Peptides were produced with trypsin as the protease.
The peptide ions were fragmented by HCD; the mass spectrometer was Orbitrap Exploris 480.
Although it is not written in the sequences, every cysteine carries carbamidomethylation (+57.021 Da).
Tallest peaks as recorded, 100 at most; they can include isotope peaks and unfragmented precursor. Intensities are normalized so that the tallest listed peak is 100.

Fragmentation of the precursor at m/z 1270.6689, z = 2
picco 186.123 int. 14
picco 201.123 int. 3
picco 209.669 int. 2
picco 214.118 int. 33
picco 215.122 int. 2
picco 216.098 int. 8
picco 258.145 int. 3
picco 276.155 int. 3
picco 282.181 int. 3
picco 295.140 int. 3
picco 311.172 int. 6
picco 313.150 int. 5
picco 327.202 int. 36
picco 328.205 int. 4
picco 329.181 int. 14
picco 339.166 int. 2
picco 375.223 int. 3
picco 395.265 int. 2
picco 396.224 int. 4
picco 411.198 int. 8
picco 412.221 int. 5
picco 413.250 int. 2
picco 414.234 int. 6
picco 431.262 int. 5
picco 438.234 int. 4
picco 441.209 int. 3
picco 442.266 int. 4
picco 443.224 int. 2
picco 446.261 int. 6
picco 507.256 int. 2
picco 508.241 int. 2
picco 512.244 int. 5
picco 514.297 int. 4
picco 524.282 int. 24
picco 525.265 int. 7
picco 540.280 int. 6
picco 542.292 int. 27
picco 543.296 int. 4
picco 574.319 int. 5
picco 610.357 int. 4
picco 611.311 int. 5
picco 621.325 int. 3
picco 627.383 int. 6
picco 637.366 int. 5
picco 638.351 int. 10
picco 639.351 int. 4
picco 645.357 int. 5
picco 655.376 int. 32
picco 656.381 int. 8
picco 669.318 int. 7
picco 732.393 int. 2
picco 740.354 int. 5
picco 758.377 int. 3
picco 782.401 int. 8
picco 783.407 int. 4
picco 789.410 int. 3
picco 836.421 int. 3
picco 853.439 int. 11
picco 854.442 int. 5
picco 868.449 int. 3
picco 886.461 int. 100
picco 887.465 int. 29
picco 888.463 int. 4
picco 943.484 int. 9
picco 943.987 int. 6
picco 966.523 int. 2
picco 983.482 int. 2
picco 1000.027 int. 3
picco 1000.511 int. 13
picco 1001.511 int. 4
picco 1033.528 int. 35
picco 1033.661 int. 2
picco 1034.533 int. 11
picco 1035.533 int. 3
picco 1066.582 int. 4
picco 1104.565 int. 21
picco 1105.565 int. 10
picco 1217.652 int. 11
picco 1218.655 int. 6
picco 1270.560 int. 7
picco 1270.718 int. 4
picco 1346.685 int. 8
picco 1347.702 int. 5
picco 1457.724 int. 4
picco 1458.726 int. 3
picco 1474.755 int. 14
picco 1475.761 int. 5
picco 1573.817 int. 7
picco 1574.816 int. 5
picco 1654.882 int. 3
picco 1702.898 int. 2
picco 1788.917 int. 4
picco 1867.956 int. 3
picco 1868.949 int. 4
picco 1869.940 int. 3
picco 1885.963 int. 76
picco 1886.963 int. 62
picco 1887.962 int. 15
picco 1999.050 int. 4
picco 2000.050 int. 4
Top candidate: NVISQIPSQVQELAFPGSAQAVEK
Confidence in the match: 99%
Molecular formula: C112H182N30O37
Explained intensity: 86%
Observed mass: 2539.323 Da
Peptide ends: one end was not made by the enzyme
Order not fixed by the main ion series: N1-V2, S8-Q9, E23-K24
Annotation:
mz,ion
186.123,a(2)
201.123,internal IS
214.118,b(2)
215.122,b(2)+i
216.098,internal SQ
258.145,y(2)-H2O
276.155,y(2)
295.140,internal PSQ-H2O
311.172,internal ISQ-H2O
313.150,internal PSQ
327.202,b(3)
328.205,b(3)+i
329.181,internal ISQ
375.223,y(3)
396.224,b(4)-H2O
412.221,internal PSQV
414.234,b(4)
441.209,internal PGSAQ
442.266,internal ISQI
443.224,internal SQVQ
446.261,y(4)
512.244,internal PGSAQA
514.297,a(5)
524.282,b(5)-H2O
525.265,b(5)-NH3
540.280,internal PSQVQ
542.292,b(5)
543.296,b(5)+i
574.319,y(5)
627.383,a(6)
637.366,b(6)-H2O
638.351,b(6)-NH3
639.351,b(6)-NH3+i
645.357,y(6)
655.376,b(6)
656.381,b(6)+i
669.318,internal PSQVQE
732.393,y(7)
789.410,y(8)
868.449,y(9)-H2O
886.461,y(9)
887.465,y(9)+i
888.463,y(9)+2i
943.484,y(18)(2+)
943.987,y(18)(2+)+i
1000.027,y(19)(2+)
1033.528,y(10)
1034.533,y(10)+i
1035.533,y(10)+2i
1066.582,b(10)
1104.565,y(11)
1105.565,y(11)+i
1217.652,y(12)
1218.655,y(12)+i
1346.685,y(13)
1457.724,y(14)-NH3
1458.726,y(14)-NH3+i
1474.755,y(14)
1475.761,y(14)+i
1573.817,y(15)
1574.816,y(15)+i
1654.882,b(15)
1788.917,y(17)
1867.956,y(18)-H2O
1868.949,y(18)-H2O+i
1869.940,y(18)-H2O+2i
1885.963,y(18)
1886.963,y(18)+i
1887.962,y(18)+2i
1999.050,y(19)
2000.050,y(19)+i